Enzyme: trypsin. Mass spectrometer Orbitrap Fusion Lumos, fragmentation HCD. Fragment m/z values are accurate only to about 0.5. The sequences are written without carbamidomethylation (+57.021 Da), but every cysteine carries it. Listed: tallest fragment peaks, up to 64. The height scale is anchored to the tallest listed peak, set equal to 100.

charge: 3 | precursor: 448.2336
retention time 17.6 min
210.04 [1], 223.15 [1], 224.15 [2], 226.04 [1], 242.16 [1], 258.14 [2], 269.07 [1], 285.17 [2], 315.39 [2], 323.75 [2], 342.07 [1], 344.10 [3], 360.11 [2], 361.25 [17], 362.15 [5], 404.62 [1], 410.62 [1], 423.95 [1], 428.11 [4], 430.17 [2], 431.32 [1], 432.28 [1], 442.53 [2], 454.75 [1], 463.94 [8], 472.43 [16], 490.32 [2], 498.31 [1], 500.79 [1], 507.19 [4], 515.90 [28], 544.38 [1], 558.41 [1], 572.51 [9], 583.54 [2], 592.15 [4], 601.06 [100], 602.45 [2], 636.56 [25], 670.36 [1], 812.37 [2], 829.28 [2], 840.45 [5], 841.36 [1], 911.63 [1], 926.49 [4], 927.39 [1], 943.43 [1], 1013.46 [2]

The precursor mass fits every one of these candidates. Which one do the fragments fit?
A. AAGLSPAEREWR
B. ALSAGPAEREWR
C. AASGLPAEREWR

Option A. Matching the b and y ions to the spectrum gives 10 for A, 8 for B and 8 for C.

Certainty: 99%
Peak annotations: 361.25 -> y2, 323.75 -> y4(2+), 472.43 -> y7(2+), 315.39 -> y7(3+), 515.90 -> y8(2+), 572.51 -> y9(2+), 601.06 -> y10(2+), 636.56 -> y11(2+), 926.49 -> y7-17, 1013.46 -> y8-17, 362.15 -> y2 M+1, 927.39 -> y7-17 M+1